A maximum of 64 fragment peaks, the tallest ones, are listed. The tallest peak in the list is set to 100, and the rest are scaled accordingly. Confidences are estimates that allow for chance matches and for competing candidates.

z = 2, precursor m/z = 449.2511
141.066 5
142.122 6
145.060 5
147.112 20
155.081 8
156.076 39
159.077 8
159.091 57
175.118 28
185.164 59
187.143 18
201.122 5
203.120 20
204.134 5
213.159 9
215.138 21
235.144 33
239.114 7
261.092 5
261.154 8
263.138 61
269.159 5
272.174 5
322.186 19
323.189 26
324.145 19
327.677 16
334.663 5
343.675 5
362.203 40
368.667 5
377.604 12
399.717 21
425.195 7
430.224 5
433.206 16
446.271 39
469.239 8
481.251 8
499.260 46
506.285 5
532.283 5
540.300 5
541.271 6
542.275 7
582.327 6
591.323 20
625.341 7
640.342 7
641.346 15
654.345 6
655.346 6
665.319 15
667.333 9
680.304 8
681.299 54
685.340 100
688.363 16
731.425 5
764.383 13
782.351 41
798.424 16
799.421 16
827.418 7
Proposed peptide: VLWHTGGK
Est. probability: 99%
Chemical formula: C42H64N12O10
Calculated mass: 896.4868 Da
Bond coverage: 7 of 7
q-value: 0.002
Source protein: Fatty acid synthase (FASN, P49327)
Organism: Homo sapiens
Measured neutral mass: 896.488 Da
Cleavage: one end was not made by the enzyme
Matched peaks: 147.112 is y1, 204.134 is y2, 261.154 is y3, 362.203 is y4, 499.260 is y5, 685.340 is y6, 798.424 is y7, 399.717 is y7++, 213.159 is b2, 481.251 is y5-H2O, 667.333 is y6-H2O, 334.663 is y6-NH3++, 185.164 is a2, 425.195 is internal WHT, 159.091 is imm. W, 799.421 is y7 isotope

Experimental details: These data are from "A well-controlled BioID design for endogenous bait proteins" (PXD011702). Taxon: Homo sapiens. Sample details: strain: HCT116; material: cells; treatment: doxorubicin and biotin; dose: doxorubicin 1 µM; biotin 50 µM; time: 24 h; medium: McCoy's 5A with dialyzed FBS; extract: streptavidin enrichment of biotinylated proteins. The proteins were cleaved with trypsin. Instrument = Q Exactive. Fragment m/z values are singly charged equivalents where a charge could be assigned, and as recorded otherwise.